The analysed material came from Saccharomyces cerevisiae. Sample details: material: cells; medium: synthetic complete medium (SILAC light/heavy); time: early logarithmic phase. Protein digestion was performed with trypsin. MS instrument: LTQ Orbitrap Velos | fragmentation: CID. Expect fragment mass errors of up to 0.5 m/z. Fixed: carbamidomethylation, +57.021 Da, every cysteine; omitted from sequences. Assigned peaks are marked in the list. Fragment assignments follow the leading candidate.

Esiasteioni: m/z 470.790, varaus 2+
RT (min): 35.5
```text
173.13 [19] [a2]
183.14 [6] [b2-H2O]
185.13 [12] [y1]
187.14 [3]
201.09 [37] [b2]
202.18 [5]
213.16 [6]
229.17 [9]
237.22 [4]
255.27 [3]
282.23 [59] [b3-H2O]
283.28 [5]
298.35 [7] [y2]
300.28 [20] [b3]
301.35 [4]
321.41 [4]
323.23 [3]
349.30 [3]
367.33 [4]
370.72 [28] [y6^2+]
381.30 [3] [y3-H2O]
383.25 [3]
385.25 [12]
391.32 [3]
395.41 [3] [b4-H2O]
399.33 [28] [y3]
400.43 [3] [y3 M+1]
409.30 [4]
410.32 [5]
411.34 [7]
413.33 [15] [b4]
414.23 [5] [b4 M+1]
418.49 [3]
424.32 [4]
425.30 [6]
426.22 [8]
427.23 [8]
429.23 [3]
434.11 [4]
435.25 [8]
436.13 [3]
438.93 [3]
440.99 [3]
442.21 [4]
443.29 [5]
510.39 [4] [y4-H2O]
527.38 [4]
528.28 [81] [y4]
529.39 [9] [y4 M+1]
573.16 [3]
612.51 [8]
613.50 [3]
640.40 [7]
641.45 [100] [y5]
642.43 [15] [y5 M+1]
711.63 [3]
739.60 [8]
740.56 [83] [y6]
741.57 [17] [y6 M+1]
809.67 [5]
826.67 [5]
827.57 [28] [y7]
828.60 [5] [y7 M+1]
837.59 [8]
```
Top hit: ISVIETIR(+10.01), 99%
Molecular formula: C35[13C]6H75N7[15N]4O13
Calculated monoisotopic mass: 939.5629 Da
Explained intensity: 74%
Backbone bonds with an ion: 7 of 7
Source protein: 26S proteasome regulatory subunit RPN5 (RPN5, Q12250)
Organism: Saccharomyces cerevisiae
Residues whose order the peaks leave open: none